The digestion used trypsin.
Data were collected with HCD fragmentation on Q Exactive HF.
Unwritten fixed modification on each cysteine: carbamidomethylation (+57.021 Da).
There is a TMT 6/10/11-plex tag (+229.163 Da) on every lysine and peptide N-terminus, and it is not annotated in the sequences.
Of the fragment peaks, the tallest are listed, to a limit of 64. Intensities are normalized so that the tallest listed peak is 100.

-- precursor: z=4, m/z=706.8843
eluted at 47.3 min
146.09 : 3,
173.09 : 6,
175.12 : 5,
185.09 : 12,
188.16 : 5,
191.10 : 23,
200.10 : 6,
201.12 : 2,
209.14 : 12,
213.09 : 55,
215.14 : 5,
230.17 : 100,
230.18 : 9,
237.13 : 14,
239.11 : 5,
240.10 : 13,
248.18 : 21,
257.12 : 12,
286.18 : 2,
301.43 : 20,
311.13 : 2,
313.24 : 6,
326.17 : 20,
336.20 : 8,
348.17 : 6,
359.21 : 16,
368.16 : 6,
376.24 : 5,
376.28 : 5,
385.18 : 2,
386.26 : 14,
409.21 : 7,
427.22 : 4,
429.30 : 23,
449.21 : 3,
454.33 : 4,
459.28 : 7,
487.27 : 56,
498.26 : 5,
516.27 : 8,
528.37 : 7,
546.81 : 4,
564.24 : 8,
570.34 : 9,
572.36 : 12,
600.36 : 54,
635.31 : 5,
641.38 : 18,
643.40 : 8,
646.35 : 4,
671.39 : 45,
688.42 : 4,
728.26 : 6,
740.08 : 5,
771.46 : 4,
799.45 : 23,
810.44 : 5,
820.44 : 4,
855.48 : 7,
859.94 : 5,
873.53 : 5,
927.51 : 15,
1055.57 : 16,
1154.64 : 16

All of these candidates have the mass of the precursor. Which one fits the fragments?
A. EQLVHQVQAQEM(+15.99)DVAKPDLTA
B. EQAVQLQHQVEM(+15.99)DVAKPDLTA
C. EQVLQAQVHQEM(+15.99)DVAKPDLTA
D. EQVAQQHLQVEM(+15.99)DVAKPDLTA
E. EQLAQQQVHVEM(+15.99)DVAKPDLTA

E, i.e. EQLAQQQVHVEM(+15.99)DVAKPDLTA. How many b and y ions match? 6 for A, 6 for B, 5 for C, 6 for D and 12 for E.

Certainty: fairly confident
Marked peaks: y2-18 = 173.09 | y2 = 191.10 | whole tag = 230.17 | y3-18 = 286.18 | internal-PDL = 326.17 | internal-VHV = 336.20 | b1 = 359.21 | internal-QQQ = 385.18 | internal-PDLT = 427.22 | a2 = 459.28 | b2 = 487.27 | y5-18 = 498.26 | y5 = 516.27 | internal-VAK = 528.37 | internal-KPD = 570.34 | a3 = 572.36 | b3 = 600.36 | internal-AKPD = 641.38 | a4 = 643.40 | b9^2 = 646.35 | b4 = 671.39 | a5 = 771.46 | b5 = 799.45 | y6 = 873.53 | b6 = 927.51 | b7 = 1055.57 | b8 = 1154.64